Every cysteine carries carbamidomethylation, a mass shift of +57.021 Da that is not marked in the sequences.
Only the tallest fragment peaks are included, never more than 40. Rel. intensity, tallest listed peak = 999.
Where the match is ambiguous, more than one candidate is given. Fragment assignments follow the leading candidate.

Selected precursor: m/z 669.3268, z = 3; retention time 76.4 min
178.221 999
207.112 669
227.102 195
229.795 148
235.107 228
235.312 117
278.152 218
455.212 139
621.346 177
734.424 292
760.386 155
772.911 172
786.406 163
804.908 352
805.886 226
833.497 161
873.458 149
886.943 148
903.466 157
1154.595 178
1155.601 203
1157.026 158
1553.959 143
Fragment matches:
278.152,y2 +MK
621.346,y4 +TK(gg)
734.424,y5 +L
833.497,y6 +V
1154.595,y9 +SSM(ox)
804.908,y13^2+
235.107,b2 +SF
772.911,y13-64^2+
207.112,a2
227.102,internal-PE
455.212,internal-PEEV
1155.601,y9 13C
Match: SFYPEEVSSM(ox)VLTK(gg)MK [0.90]
Modifications: oxidation on M10 and a diglycine remnant of ubiquitin on K14 | Elemental formula: C88H140N20O29S2 | Calculated mass: 2004.9537 Da | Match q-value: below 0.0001 | Protein: Heat shock cognate 71 kDa protein (HSPA8, P11142) | Residues whose order the peaks leave open: S1-F2, P4-V7, S8-M10, T13-K14, M15-K16

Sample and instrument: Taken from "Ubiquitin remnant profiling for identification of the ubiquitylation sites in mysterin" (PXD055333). Sampled organism(s): Homo sapiens. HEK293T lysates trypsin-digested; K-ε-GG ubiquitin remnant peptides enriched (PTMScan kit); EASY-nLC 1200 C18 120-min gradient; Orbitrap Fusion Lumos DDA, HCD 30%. Sample details: strain: HEK293T; material: cells; genotype: mysterin wild type overexpression; extract: K-ε-GG ubiquitin remnant peptide enrichment. Proteolytic enzyme: trypsin. Spectra were acquired by HCD fragmentation; the instrument was Orbitrap Fusion Lumos.